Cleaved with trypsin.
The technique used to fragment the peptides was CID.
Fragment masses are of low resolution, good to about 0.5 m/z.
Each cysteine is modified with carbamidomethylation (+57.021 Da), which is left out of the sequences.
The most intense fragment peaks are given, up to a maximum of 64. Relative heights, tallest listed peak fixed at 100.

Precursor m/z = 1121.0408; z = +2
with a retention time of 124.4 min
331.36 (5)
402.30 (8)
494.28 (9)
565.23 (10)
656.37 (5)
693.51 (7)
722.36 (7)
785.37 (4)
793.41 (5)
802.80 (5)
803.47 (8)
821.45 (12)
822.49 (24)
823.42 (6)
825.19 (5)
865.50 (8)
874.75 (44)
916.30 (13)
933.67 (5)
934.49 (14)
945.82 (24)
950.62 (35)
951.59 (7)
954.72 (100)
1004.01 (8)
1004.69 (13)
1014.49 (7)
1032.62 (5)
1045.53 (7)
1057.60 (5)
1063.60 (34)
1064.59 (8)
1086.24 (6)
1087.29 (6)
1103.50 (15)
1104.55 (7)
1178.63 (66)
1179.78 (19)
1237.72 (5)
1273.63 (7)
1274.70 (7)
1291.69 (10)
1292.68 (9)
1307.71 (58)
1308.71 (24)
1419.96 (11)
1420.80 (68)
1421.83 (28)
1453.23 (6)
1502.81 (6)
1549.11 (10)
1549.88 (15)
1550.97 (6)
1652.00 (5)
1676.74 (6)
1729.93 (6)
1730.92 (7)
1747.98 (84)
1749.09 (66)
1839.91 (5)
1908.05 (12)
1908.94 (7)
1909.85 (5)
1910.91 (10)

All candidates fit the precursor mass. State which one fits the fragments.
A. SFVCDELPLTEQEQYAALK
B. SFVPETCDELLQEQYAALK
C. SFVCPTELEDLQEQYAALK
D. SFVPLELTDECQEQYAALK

C. Ion matches (b and y): 18 for A, 19 for B, 25 for C and 16 for D.

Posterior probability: 99%
Fragment annotation:
ion	m/z
y3	331.36
y4	402.30
b4	494.28
y5	565.23
y6	693.51
a7	793.41
b7-H2O	803.47
b7	821.45
y7	822.49
y7 isotope	823.42
y15-H2O 2+	865.50
y15 2+	874.75
y8-NH3	933.67
b8	934.49
y16-H2O 2+	945.82
y8	950.62
y8 isotope	951.59
y16 2+	954.72
y17 2+	1004.01
b9-H2O	1045.53
y9 or b9	1063.60
y10 or b10	1178.63
b11-H2O	1273.63
b11	1291.69
b11 isotope	1292.68
y11	1307.71
y11 isotope	1308.71
y12	1420.80
y12 isotope	1421.83
y13	1549.88
y13 isotope	1550.97
b14	1676.74
y15-H2O	1729.93
y15	1747.98
y15 isotope	1749.09
b15	1839.91
y16	1908.05
y16 isotope	1908.94
b16	1910.91